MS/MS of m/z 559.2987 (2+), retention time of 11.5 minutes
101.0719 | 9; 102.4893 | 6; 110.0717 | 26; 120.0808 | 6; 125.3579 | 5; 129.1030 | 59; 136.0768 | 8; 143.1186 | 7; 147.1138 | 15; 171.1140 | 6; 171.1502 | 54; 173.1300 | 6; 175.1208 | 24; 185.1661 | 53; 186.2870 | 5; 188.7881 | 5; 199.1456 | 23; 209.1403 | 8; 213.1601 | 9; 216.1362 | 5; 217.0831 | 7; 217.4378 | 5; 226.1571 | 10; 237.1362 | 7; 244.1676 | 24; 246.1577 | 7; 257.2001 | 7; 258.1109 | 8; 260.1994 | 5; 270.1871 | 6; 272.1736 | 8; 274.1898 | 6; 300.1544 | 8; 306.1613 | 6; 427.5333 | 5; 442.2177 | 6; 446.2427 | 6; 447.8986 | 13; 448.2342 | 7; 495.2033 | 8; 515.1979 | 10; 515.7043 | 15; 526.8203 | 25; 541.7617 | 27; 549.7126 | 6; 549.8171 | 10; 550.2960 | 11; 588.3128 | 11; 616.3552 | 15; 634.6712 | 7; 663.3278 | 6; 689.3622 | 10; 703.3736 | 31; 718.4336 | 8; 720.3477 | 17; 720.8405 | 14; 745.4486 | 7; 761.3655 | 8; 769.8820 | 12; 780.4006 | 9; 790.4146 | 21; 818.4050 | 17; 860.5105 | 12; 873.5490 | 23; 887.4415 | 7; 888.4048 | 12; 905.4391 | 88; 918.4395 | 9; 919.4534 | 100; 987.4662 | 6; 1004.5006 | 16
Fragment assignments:
y1	175.1208
y2	246.1577
y4	446.2427
y7	703.3736
y8	818.4050
y9	919.4534
b2	199.1456
a2	171.1502
precursor-H2O 2+	550.2960
Likeliest peptide: VVTDSGIAEAR (very high)
Formula: C46H80N14O18
Calculated monoisotopic mass: 1116.5775 Da
Precursor error: +4.8 ppm
Intensity explained: 26%
Bonds covered: 6 of 10
Observed mass: 1116.583 Da
Order not shown by the fragments: S5-I7, A8-E9

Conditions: Species of origin: Acididesulfobacillus acetoxydans. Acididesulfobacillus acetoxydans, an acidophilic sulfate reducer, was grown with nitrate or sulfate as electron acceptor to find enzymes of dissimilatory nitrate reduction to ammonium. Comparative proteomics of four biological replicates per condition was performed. Recorded for this sample: strain: DSM 29876; material: cells; medium: anoxic basal medium with glycerol and yeast extract; time: mid-exponential phase; treatment: sulfate as electron acceptor (20 mM sulfate). Peptides were produced with trypsin as the protease. Measured on Orbitrap Exploris 480 (HCD).